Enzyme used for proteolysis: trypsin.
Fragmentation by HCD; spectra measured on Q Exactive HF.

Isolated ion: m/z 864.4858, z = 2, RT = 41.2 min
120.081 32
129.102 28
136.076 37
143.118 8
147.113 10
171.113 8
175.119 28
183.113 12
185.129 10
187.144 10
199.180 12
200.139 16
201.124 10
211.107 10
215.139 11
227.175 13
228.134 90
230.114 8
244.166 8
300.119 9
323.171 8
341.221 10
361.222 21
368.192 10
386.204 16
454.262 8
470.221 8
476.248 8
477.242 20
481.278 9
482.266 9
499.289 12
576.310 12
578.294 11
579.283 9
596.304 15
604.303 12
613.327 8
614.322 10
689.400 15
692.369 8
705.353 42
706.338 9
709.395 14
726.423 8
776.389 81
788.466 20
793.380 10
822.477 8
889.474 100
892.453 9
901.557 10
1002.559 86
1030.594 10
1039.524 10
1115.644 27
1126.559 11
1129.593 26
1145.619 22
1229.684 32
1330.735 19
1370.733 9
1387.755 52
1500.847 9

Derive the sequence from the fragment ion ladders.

The precursor, m/z 864.4858 with charge state 2+, has neutral mass 1726.957 Da.

The y series goes from the C-terminus, and its starting value is water plus a proton (19.018):
y1 175.119: +156.101 = R
y3 361.222: +186.103 = a gap consistent with S + V
y4 476.248: +115.026 = D
y5 604.303: +128.055 = Q
y6 705.353: +101.050 = T
y7 776.389: +71.036 = A
y8 889.474: +113.085 = L/I
y9 1002.559: +113.085 = L/I
y10 1115.644: +113.085 = L/I
y11 1229.684: +114.040 = N
y12 1330.735: +101.051 = T
y13 1387.755: +57.020 = G
y14 1500.847: +113.092 = L/I
How far from the last y ion to MH+? 227.12 = a gap consistent with L/I + N, or Q + V

The b series goes from the N-terminus, and its starting value is a proton (1.007):
b2 228.134: +227.127 = a gap consistent with A + R, or L/I + N, or Q + V
b3 341.221: +113.087 = L/I
b5 499.289: +158.068 = a gap consistent with A + S, or G + T
b6 613.327: +114.038 = N
b7 726.423: +113.096 = L/I

Together the steps give <227.127>LGTNLLLATQD<186.103>R, with each open stretch written as its mass. Each L may be isoleucine.

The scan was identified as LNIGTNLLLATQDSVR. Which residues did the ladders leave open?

227.127 = LN (calculated 227.127)
186.103 = SV (calculated 186.100)
The whole peptide comes to 1726.958 Da, against 1726.957 measured.

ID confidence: 0.99
Ions assigned:
143.118	int. IG-CO
171.113	int. IG
175.119	y1
185.129	int. LA
199.180	int. LL-CO
200.139	a2
211.107	b2-NH3
227.175	int. LL
228.134	b2
230.114	int. TQ
341.221	b3
361.222	y3
386.204	int. NIGT
476.248	y4
481.278	b5-H2O
482.266	b5-NH3
499.289	b5
596.304	b6-NH3
604.303	y5
613.327	b6
705.353	y6
709.395	b7-NH3
726.423	b7
776.389	y7
822.477	b8-NH3
889.474	y8
1002.559	y9
1115.644	y10
1229.684	y11
1330.735	y12
1370.733	y13-NH3
1387.755	y13
1500.847	y14